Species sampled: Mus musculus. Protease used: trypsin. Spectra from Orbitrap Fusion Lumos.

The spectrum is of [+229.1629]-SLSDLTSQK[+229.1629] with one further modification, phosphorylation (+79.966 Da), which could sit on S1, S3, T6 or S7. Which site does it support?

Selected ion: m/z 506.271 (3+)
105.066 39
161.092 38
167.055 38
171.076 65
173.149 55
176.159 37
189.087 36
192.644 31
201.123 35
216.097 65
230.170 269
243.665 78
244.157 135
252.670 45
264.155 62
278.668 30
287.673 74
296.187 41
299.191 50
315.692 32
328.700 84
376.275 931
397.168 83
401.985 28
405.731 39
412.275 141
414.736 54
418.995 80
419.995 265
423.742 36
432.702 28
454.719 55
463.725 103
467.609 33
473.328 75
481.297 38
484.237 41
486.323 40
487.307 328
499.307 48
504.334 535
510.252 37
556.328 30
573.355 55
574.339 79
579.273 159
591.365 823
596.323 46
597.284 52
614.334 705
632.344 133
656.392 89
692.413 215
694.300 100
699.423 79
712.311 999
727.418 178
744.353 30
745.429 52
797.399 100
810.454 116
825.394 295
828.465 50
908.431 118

When tested against b1 at 397.168 and b2 at 510.252, the placement at S1 holds and the placement at S3 does not. For y4 at 692.413, b4 at 712.311 and b5 at 825.394, S1 gives a match and placement on T6 gives none. y3 at 591.365, b4 at 712.311 and b5 at 825.394 can be explained by S1 but not by S7. Modified at S1: [+229.1629]-S[+79.9663]LSDLTSQK[+229.1629].

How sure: 99%
Ion assignments: 161.092 int(TS-CO), 171.076 int(TS-H2O), 189.087 int(TS), 201.123 int(LS), 216.097 int(SQ), 230.170 cleaved tag, 244.157 y2-NH3²⁺, 252.670 y2²⁺, 287.673 y3-NH3²⁺, 296.187 y3²⁺, 376.275 y1, 397.168 b1, 412.275 b2-H3PO4, 486.323 y2-H2O, 487.307 y2-NH3, 499.307 b3-H3PO4, 504.334 y2, 510.252 b2, 573.355 y3-H2O, 574.339 y3-NH3, 579.273 b3-H2O, 591.365 y3, 597.284 b3, 614.334 b4-H3PO4, 692.413 y4, 694.300 b4-H2O, 712.311 b4, 727.418 b5-H3PO4, 797.399 a5, 825.394 b5, 828.465 b6-H3PO4, 908.431 b6-H2O